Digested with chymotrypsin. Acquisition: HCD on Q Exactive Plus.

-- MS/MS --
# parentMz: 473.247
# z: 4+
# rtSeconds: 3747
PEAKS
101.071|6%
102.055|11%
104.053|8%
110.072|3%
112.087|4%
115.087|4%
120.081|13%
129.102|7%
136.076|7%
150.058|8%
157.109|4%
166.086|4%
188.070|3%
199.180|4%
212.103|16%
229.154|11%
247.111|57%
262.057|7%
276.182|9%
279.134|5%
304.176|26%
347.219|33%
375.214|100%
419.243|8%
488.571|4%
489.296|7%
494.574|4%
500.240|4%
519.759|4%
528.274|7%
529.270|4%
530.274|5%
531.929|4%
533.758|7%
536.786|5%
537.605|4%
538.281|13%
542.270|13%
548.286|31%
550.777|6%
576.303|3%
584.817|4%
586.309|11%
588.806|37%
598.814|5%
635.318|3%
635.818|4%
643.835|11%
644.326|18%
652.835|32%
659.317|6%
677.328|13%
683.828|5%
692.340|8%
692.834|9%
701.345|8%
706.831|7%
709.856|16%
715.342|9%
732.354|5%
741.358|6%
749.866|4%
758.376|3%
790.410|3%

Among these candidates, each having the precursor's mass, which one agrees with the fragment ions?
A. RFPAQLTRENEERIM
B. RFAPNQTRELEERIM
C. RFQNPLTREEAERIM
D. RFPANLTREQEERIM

Option: B; peptide: RFAPNQTRELEERIM. Matched ions (b and y): 6 for A, 14 for B, 4 for C and 8 for D.

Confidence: 0.99
Fragment annotation: y1 = 150.058, y3 = 419.243, y4 = 548.286, y5 = 677.328, y6 = 790.410, y8^2 = 538.281, y9^2 = 588.806, y10^2 = 652.835, y11^2 = 709.856, y12^2 = 758.376, b2 = 304.176, b3 = 375.214, b5 = 586.309, b9^2 = 550.777, y4-H2O = 530.274, y5-H2O = 659.317, y10-H2O^2 = 643.835, y10-NH3^2 = 644.326, y11-NH3^2 = 701.345, y12-NH3^2 = 749.866, b9-NH3^2 = 542.270, b10-NH3^2 = 598.814, a2 = 276.182, a3 = 347.219, int PN = 212.103, int RELE = 528.274, imm(Q) = 101.071, imm(E) = 102.055, imm(M) = 104.053, imm(R-NH3) = 112.087, imm(F) = 120.081